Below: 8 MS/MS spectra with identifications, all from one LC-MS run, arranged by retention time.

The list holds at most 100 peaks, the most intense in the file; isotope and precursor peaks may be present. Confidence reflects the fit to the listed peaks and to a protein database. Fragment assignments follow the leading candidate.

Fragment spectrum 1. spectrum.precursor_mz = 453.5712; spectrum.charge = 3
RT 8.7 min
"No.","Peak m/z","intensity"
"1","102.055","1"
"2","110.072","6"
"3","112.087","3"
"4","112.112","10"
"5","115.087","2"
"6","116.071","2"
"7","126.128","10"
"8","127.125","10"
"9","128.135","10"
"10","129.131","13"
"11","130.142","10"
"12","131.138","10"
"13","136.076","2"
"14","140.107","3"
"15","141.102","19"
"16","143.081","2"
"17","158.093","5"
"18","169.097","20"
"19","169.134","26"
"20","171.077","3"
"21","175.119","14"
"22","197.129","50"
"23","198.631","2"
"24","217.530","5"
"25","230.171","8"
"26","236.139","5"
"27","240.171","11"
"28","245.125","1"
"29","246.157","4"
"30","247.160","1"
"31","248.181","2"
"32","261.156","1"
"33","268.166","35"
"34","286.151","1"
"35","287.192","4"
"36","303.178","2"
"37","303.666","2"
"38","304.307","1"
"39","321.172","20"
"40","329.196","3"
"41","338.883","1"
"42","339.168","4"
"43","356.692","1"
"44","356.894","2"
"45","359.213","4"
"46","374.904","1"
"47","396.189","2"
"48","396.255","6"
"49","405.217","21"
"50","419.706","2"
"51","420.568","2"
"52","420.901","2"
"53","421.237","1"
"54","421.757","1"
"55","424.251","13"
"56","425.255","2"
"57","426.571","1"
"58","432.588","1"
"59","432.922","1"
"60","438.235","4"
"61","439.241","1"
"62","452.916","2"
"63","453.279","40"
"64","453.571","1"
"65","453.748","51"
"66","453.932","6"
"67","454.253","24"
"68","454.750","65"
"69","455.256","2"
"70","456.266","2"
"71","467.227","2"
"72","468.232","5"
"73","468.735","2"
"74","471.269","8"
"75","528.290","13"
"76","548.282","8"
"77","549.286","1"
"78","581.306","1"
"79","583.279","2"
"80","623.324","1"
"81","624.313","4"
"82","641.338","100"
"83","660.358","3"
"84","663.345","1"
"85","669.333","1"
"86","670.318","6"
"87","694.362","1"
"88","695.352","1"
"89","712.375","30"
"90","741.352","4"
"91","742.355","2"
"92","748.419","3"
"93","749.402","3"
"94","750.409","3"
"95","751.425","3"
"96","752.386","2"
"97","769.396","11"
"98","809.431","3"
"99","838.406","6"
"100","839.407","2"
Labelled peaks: 175.12: y1 +R | 583.28: y5 | 670.32: y6 +S | 741.35: y7 +A | 838.41: y8 +P | 419.71: y8(2+) | 468.23: y9(2+) +P | 287.19: b1 +[TMT6plex]-G | 424.25: b2 +H | 261.16: b3(2+) +P | 158.09: y1-NH3 | 396.26: a2 | 453.57: p(3+) | 110.07: immonium H | 112.09: immonium R-NH3 | 136.08: immonium Y | 230.17: intact tag | 126.13: reporter ion | 127.13: reporter ion | 128.14: reporter ion | 129.13: reporter ion | 130.14: reporter ion | 131.14: reporter ion | 425.26: b2 isotope | 468.74: y9(2+) isotope | 742.36: y7 isotope | 839.41: y8 isotope
Top candidate: [TMT6plex]-GHPPASGTSYR [fairly high, 90%]
Molecular formula: C56[13C]4H92N17[15N]O18; Error: -1.8 ppm; Cleavages seen: 7 of 10; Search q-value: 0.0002; Protein: Isoform A of Huntingtin-associated protein 1 (Hap1, P54256-2); Position in protein: 585-595; Observed mass: 1357.692 Da; Order not shown by the fragments: G7-Y10

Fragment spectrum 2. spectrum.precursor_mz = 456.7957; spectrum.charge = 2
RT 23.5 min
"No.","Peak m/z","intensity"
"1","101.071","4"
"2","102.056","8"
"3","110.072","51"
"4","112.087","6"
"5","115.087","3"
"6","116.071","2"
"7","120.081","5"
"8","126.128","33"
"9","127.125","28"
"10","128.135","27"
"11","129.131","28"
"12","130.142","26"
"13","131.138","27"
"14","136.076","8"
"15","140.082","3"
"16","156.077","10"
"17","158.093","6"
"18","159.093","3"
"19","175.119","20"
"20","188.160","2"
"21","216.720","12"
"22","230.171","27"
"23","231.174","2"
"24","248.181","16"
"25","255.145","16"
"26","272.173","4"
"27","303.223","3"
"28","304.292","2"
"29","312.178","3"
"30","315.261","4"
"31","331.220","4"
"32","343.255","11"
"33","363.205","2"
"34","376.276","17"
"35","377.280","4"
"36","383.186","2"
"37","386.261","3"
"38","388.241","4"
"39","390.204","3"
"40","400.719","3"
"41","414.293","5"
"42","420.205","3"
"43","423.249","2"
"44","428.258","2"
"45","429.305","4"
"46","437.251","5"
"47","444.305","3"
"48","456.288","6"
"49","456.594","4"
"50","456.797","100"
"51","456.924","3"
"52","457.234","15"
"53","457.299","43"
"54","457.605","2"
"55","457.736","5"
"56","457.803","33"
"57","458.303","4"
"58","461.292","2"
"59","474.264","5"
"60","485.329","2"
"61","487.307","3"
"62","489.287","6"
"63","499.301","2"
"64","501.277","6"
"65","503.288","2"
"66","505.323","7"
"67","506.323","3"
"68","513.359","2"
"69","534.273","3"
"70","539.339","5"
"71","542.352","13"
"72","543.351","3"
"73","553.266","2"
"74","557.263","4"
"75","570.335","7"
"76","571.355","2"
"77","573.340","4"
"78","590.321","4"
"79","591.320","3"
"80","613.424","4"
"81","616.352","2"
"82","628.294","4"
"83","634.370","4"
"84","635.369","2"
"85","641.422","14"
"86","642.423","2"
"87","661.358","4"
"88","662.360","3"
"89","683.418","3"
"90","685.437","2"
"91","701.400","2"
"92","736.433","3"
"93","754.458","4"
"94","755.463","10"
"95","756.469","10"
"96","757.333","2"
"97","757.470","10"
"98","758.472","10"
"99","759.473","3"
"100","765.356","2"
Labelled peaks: 175.12: y1 +R | 272.17: y2 +P | 428.26: y4 +GV | 499.30: y5 +A | 570.34: y6 +A | 343.26: b1 +[TMT6plex]-L | 414.29: b2 +A | 485.33: b3 +A | 542.35: b4 +G | 641.42: b5 +V | 158.09: y1-NH3 | 255.15: y2-NH3 | 315.26: a1 | 613.42: a5 | 456.80: p(2+) | 112.09: immonium R-NH3 | 230.17: intact tag | 126.13: reporter ion | 127.13: reporter ion | 128.14: reporter ion | 129.13: reporter ion | 130.14: reporter ion | 131.14: reporter ion | 231.17: intact tag isotope | 457.30: p(2+) isotope | 457.80: p(2+) 2nd isotope | 458.30: p(2+) 3rd isotope | 543.35: b4 isotope | 642.42: b5 isotope
Top candidate: [TMT6plex]-LAAGVPR [high, 99%]
Molecular formula: C38[13C]4H74N11[15N]O10; Error: +1.4 ppm; Cleavages seen: 6 of 6; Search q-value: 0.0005; Protein: Transforming growth factor beta receptor type 3 (Tgfbr3, P26342); Position in protein: 122-128; Observed mass: 911.577 Da; Order not shown by the fragments: none

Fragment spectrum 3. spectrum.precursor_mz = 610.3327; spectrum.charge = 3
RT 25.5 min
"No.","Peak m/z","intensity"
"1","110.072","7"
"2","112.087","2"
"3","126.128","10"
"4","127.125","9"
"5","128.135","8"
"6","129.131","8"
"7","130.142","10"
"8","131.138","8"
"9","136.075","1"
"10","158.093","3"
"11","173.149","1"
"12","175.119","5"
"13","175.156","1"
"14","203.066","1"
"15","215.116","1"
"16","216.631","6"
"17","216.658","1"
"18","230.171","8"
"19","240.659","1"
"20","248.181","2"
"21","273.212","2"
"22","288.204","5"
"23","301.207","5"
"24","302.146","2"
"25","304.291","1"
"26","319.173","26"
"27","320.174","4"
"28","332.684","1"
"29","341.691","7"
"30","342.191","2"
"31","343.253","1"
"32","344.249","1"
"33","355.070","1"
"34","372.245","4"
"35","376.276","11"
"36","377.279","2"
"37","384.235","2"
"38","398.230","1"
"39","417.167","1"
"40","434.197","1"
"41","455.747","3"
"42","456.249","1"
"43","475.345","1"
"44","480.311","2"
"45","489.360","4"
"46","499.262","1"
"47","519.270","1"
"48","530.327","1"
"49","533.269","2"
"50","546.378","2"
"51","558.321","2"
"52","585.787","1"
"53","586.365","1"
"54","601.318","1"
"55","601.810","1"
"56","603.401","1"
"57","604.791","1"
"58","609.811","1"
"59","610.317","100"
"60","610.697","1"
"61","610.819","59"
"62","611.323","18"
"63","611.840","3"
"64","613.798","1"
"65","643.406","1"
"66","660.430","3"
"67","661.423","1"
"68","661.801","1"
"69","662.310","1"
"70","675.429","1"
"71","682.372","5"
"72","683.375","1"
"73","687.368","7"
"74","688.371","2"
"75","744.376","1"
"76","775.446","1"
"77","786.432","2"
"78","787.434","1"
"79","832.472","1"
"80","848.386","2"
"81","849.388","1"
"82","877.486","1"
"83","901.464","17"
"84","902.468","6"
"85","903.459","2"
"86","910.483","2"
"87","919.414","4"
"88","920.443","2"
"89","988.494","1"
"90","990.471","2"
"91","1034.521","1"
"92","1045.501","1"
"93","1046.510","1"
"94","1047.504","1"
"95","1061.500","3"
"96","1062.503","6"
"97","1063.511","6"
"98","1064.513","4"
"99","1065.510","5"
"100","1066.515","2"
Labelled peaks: 376.28: y1 +K[TMT6plex] | 489.36: y2 +I | 603.40: y3 +N | 660.43: y4 +G | 775.45: y5 +D | 832.47: y6 +G | 1034.52: y8 +DS | 343.25: b1 +[TMT6plex]-L | 480.31: b2 +H | 240.66: b2(2+) | 682.37: b4 +SD | 341.69: b4(2+) | 398.23: b5(2+) +I | 910.48: b6 +D | 455.75: b6(2+) | 499.26: b7(2+) +S | 613.80: b10(2+) +GDG | 586.37: y3-NH3 | 643.41: y4-NH3 | 332.68: b4-H2O(2+) | 604.79: b10-H2O(2+) | 661.80: b11-H2O(2+) | 662.31: b11-NH3(2+) | 110.07: immonium H | 230.17: intact tag | 126.13: reporter ion | 127.13: reporter ion | 128.14: reporter ion | 129.13: reporter ion | 130.14: reporter ion | 131.14: reporter ion | 342.19: b4(2+) isotope | 377.28: y1 isotope | 456.25: b6(2+) isotope | 683.38: b4 isotope
Top candidate: [TMT6plex]-LHSDIDSGDGNIK[TMT6plex] [high, 99%]
Molecular formula: C72[13C]8H131N19[15N]2O27; Error: +1.7 ppm; Cleavages seen: 11 of 12; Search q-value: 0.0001; Protein: Cadherin 11 (Cdh11, F1MAH6); Position in protein: 77-89; Observed mass: 1827.976 Da; Order not shown by the fragments: S3-D4
Probable second peptide in the scan: [TMT6plex]-AAWEVDSGR (2+, m/z 610.32): 175.12: y1 | 319.17: y3 | 372.25: b2 | 434.20: y4 | 533.27: y5 | 558.32: b3 | 687.37: b4 | 786.43: b5 | 848.39: y7 | 901.46: b6 | 988.49: b7

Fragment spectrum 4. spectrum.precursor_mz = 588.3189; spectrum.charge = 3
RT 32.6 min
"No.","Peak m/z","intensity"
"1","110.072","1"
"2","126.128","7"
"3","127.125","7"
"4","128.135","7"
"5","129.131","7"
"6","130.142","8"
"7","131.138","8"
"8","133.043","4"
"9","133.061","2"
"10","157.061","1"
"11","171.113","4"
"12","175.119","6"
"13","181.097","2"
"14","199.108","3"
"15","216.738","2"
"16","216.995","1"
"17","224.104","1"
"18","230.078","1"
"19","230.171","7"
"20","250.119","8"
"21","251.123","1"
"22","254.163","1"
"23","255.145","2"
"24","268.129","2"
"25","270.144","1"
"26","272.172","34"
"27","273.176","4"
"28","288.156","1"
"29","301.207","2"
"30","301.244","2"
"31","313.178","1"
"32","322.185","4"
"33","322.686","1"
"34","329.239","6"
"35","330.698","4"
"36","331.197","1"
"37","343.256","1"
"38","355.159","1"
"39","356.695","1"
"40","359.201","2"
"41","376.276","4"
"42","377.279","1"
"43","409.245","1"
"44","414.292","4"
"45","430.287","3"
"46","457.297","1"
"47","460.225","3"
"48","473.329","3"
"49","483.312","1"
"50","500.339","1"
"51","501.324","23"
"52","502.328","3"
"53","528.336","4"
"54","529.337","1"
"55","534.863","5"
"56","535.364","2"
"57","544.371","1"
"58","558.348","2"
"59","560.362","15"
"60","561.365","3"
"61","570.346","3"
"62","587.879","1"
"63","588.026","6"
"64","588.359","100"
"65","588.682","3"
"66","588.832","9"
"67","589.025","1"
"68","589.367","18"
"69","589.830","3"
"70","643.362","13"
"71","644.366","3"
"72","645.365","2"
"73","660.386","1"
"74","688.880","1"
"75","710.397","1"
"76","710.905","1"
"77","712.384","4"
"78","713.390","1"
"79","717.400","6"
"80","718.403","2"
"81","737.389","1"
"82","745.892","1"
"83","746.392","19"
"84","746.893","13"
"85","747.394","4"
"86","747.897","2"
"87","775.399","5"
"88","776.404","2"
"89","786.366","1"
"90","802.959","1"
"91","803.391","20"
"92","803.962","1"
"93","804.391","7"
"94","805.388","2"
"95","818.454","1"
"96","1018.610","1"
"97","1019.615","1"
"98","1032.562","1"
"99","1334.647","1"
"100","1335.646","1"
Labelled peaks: 175.12: y1 +R | 272.17: y2 +P | 460.23: b2 +[TMT6plex]-DD | 409.25: b3(2+) +K[TMT6plex] | 688.88: b8(2+) | 746.39: b9(2+) +D | 254.16: y2-H2O | 255.15: y2-NH3 | 643.36: y9-H2O(2+) | 737.39: b9-H2O(2+) | 570.35: int DK[TMT6plex]P | 230.17: intact tag | 126.13: reporter ion | 127.13: reporter ion | 128.14: reporter ion | 129.13: reporter ion | 130.14: reporter ion | 131.14: reporter ion | 273.18: y2 isotope | 746.89: b9(2+) isotope | 747.39: b9(2+) 2nd isotope | 747.90: b9(2+) 3rd isotope
Top candidate: [TMT6plex]-DDK[TMT6plex]PFDLSDPR [high, 98%]
Molecular formula: C72[13C]8H125N17[15N]2O25; Error: +2.6 ppm; Cleavages seen: 5 of 10; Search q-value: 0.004; Observed mass: 1761.935 Da; Order not shown by the fragments: D1-D2, P4-S8

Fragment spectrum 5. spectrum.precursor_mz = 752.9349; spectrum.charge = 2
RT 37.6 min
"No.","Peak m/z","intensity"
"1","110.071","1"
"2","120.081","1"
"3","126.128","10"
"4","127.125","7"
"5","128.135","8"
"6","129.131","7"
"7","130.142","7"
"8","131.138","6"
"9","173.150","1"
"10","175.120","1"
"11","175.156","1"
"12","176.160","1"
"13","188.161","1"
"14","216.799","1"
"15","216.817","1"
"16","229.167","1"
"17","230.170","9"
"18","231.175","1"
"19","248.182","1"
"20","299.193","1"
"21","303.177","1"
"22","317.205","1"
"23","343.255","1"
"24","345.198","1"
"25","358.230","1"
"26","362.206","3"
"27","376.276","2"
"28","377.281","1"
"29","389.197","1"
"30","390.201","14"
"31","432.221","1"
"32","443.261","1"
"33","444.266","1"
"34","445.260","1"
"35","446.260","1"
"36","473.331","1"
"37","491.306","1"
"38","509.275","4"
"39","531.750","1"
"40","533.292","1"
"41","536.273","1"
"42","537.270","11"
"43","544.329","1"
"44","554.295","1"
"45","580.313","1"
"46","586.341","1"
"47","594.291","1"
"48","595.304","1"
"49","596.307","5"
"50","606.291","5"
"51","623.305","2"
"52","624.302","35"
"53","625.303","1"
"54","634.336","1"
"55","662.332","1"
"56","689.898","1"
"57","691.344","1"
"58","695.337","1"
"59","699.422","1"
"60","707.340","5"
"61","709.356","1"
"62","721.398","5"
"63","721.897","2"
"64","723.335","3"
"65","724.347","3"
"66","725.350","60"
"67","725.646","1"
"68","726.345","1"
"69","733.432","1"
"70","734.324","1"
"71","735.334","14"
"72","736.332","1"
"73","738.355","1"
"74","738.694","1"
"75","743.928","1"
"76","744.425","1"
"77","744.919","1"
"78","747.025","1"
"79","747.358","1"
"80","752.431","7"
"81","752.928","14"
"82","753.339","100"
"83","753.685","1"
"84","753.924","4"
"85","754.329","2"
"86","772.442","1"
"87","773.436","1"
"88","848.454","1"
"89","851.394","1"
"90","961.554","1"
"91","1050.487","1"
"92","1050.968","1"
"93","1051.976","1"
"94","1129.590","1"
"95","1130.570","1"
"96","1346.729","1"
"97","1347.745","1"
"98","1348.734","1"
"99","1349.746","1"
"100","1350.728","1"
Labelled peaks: 376.28: y1 +K[TMT6plex] | 491.31: y2 +D | 733.43: y4 +LE | 848.45: y5 +D | 961.55: y6 +L | 317.21: b1 +[TMT6plex]-S | 445.26: b2 +Q | 544.33: b3 +V | 772.44: b5 +LD | 1129.59: b8 +LED | 743.93: p-H2O(2+) | 230.17: intact tag | 126.13: reporter ion | 127.13: reporter ion | 128.14: reporter ion | 129.13: reporter ion | 130.14: reporter ion | 131.14: reporter ion | 231.18: intact tag isotope | 377.28: y1 isotope | 744.43: p-H2O(2+) isotope
Top candidate: [TMT6plex]-SQVLDLEDK[TMT6plex] [fairly high, 90%]
Molecular formula: C60[13C]8H115N13[15N]2O22; Error: +0.2 ppm; Cleavages seen: 7 of 8; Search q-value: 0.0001; Protein: KN motif and ankyrin repeat domains 4 (Kank4, D4A6X3); Position in protein: 360-368; Observed mass: 1503.855 Da; Order not shown by the fragments: L6-E7

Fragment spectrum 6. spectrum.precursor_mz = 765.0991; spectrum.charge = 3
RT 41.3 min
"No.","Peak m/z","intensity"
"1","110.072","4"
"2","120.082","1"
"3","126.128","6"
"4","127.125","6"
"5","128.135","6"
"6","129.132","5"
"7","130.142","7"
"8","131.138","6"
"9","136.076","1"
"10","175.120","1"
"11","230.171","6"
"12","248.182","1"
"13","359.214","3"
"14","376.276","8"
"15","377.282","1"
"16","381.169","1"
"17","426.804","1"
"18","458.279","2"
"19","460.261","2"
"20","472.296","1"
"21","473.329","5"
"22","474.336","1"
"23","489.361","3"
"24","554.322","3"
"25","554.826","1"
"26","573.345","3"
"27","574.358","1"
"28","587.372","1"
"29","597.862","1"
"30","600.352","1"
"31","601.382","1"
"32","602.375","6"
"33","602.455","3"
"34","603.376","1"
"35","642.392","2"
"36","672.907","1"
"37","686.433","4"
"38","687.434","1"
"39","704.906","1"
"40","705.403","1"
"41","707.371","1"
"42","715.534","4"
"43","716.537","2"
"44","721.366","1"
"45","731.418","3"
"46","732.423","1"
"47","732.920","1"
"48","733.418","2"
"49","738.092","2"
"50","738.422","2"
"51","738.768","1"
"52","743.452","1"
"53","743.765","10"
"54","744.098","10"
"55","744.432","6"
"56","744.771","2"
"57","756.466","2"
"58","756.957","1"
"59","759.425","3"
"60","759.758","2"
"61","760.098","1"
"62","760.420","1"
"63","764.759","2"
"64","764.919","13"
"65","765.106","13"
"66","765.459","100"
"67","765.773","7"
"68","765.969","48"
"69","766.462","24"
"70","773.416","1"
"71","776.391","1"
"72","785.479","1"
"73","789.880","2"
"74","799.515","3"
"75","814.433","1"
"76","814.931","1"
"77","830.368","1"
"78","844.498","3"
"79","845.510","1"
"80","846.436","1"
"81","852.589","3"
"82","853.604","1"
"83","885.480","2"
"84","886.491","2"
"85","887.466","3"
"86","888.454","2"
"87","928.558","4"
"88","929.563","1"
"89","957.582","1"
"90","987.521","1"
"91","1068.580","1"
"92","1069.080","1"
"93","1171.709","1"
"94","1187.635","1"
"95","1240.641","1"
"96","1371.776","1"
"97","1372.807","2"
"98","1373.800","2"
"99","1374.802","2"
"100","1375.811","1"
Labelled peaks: 376.28: y1 +K[TMT6plex] | 489.36: y2 +L | 602.46: y3 +L | 715.53: y4 +L | 852.59: y5 +H | 426.80: y5(2+) | 704.91: y10(2+) | 458.28: b2 +[TMT6plex]-LD | 642.39: b4 +AL | 885.48: b6 +QD | 721.37: b11(2+) | 789.88: b12(2+) +H | 846.44: b13(2+) +L | 672.91: y10-CH4SO(2+) | 1240.64: b10-CH4SO | 743.77: p-CH4SO(3+) | 759.43: p-NH3(3+) | 110.07: immonium H | 230.17: intact tag | 126.13: reporter ion | 127.13: reporter ion | 128.14: reporter ion | 129.13: reporter ion | 130.14: reporter ion | 131.14: reporter ion | 377.28: y1 isotope | 705.40: y10(2+) isotope | 716.54: y4 isotope | 744.10: p-CH4SO(3+) isotope | 744.43: p-CH4SO(3+) 2nd isotope | 744.77: p-CH4SO(3+) 3rd isotope | 759.76: p-NH3(3+) isotope | 760.10: p-NH3(3+) 2nd isotope | 886.49: b6 isotope
Top candidate: [TMT6plex]-LDALQDTGM[Oxidation]NHHLLLK[TMT6plex] [high, 99%]
Molecular formula: C95[13C]8H171N25[15N]2O29S; Error: +3.9 ppm; Cleavages seen: 8 of 15; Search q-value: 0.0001; Protein: Nucleobindin-2 (Nucb2, Q9JI85); Position in protein: 122-137; Observed mass: 2292.275 Da; Order not shown by the fragments: L1-D2, A3-L4, Q5-D6, T7-H11
Probable second peptide in the scan: [TMT6plex]-ETLIIEPEK[TMT6plex] (2+, m/z 765.46): 460.26: b2 | 573.35: b3 | 602.38: y3 | 686.43: b4 | 731.42: y4 | 799.52: b5 | 844.50: y5 | 928.56: b6 | 957.58: y6

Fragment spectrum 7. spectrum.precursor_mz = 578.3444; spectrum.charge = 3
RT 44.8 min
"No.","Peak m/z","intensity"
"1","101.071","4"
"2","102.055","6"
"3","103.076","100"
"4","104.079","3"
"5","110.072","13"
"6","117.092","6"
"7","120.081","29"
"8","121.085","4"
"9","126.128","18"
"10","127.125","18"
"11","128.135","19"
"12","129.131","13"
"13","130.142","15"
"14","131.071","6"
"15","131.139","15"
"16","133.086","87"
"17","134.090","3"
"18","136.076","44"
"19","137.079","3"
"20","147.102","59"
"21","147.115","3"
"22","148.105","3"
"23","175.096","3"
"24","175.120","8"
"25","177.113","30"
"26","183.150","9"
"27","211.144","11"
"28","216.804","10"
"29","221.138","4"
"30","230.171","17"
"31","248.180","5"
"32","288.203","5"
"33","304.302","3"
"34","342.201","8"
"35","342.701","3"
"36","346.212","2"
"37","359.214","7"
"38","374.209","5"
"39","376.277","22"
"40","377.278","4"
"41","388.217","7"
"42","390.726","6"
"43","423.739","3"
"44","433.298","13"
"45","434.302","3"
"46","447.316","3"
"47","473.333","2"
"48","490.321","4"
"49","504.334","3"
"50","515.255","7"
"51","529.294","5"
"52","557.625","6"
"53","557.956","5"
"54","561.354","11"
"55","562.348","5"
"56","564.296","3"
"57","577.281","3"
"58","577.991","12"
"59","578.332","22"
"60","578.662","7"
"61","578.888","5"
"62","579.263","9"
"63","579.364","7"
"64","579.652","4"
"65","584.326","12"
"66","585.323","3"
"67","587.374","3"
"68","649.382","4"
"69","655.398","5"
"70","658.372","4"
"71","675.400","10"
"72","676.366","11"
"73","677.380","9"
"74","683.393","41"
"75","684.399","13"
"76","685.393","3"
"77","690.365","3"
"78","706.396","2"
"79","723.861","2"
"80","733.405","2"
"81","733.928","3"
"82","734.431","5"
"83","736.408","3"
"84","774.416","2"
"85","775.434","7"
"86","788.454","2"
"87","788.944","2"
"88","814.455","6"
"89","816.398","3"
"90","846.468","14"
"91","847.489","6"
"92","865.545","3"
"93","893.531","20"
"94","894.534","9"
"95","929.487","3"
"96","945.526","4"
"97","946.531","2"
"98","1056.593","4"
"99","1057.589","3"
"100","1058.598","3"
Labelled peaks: 376.28: y1 +K[TMT6plex] | 433.30: y2 +G | 561.35: y3 +Q | 675.40: y4 +N | 529.29: b3 +[TMT6plex]-NAN | 676.37: b4 +F | 775.43: b5 +V | 846.47: b6 +A | 658.37: y4-NH3 | 101.07: immonium Q | 120.08: immonium F | 230.17: intact tag | 126.13: reporter ion | 127.13: reporter ion | 128.14: reporter ion | 129.13: reporter ion | 130.14: reporter ion | 131.14: reporter ion | 121.09: immonium F isotope | 377.28: y1 isotope | 434.30: y2 isotope
Top candidate: [TMT6plex]-NANFVAVLNQGK[TMT6plex] [high, 99%]
Molecular formula: C72[13C]8H131N19[15N]2O21; Error: +4.4 ppm; Cleavages seen: 8 of 11; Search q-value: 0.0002; Protein: ATP-binding cassette sub-family B member 10, mitochondrial (Abcb10, Q5FVL8); Position in protein: 662-673; Observed mass: 1732.011 Da; Order not shown by the fragments: N1-N3, V7-L8

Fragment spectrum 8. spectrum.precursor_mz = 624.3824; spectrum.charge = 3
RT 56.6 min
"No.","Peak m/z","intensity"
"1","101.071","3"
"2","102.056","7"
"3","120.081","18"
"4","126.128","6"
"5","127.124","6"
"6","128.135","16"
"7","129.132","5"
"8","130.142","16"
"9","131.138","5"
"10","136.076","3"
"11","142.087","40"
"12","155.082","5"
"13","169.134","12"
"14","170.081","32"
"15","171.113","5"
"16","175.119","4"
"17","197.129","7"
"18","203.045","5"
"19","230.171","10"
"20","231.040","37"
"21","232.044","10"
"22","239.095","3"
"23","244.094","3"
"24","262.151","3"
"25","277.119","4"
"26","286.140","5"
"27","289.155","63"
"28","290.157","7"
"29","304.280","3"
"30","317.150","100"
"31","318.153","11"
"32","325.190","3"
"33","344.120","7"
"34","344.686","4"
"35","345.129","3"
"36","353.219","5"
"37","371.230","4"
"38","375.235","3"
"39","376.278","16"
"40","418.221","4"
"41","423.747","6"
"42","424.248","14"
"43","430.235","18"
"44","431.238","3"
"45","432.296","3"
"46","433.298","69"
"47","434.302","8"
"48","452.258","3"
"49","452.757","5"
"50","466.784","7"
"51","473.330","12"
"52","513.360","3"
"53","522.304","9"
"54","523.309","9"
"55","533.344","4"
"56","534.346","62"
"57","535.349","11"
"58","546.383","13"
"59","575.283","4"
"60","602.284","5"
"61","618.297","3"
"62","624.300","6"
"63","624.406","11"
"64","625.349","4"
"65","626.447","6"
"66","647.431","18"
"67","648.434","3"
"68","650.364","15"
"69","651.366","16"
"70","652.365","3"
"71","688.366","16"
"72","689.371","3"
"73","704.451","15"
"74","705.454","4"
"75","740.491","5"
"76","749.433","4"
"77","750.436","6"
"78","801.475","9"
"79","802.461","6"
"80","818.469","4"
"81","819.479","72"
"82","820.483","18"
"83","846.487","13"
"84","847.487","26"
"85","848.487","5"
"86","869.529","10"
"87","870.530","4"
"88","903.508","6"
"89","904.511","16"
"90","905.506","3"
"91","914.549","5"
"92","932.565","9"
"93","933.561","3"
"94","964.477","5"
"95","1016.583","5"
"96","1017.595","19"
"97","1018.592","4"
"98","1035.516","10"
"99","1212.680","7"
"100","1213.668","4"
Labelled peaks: 376.28: y1 +K[TMT6plex] | 433.30: y2 +G | 546.38: y3 +L | 513.36: b3 +[TMT6plex]-LLG | 626.45: b4 +L | 740.49: b5 +N | 869.53: b6 +E | 1212.68: b9 +LDD | 102.06: immonium E | 230.17: intact tag | 126.13: reporter ion | 127.12: reporter ion | 128.14: reporter ion | 129.13: reporter ion | 130.14: reporter ion | 131.14: reporter ion | 434.30: y2 isotope | 870.53: b6 isotope
Top candidate: [TMT6plex]-LLGLNELDDLLGK[TMT6plex] [fairly high, 90%]
Molecular formula: C79[13C]8H149N17[15N]2O25; Error: +3.9 ppm; Cleavages seen: 8 of 12; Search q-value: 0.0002; Observed mass: 1870.125 Da; Order not shown by the fragments: L1-G3, L7-D9

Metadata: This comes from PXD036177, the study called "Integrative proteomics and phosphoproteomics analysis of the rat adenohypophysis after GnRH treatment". Organism(s): Rattus norvegicus. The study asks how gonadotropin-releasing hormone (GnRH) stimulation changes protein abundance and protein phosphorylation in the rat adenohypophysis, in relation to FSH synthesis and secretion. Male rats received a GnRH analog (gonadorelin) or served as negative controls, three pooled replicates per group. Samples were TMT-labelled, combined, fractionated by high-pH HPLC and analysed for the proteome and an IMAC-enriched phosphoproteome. The sample: material: adenohypophysis; multiplexed conditions: negative control and GnRH (gonadorelin) treated. Proteolysis: trypsin. The instrument in this experiment was Q Exactive HF; ions were fragmented by HCD.